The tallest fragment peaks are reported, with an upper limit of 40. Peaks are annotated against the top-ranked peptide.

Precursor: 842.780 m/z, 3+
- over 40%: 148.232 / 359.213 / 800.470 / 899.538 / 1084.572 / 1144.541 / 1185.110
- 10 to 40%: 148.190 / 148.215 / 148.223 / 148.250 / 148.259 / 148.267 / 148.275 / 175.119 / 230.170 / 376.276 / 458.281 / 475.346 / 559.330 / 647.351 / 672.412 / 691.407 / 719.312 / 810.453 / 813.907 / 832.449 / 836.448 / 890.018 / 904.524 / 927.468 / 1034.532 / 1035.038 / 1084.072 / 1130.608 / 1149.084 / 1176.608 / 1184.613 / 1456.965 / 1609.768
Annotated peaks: 175.119 is y1 +R; 719.312 is y6; 1144.541 is y10; 813.907 is y15++; 927.468 is y17++ +QV; 1034.532 is y19++ +TI; 1084.072 is y20++ +V; 359.213 is b1 +[TMT6plex]-E; 458.281 is b2 +V; 559.330 is b3 +T; 672.412 is b4 +I; 800.470 is b5 +Q; 899.538 is b6 +V; 691.407 is b11++; 1609.768 is y15-NH3; 836.448 is p-H2O+++; 230.170 is cleaved tag; 1035.038 is y19++ iso1; 1084.572 is y20++ iso1
Assignment: [TMT6plex]-EVTIQVPAGTRPISQPC[Carbamidomethyl]ASER at M+1
Confidence: fairly confident
Competing matches: none
Elemental formula: C104[13C]4H182N31[15N]O35S | Calculated mass: 2524.3271 Da | Explained intensity: 54% | Backbone bonds with an ion: 9 of 20

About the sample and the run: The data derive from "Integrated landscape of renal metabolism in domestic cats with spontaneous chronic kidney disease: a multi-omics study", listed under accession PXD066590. The analysed material came from Felis catus. Conditions of this sample: material: kidney medulla. Cleaved with trypsin. MS/MS acquired on Orbitrap Fusion Lumos.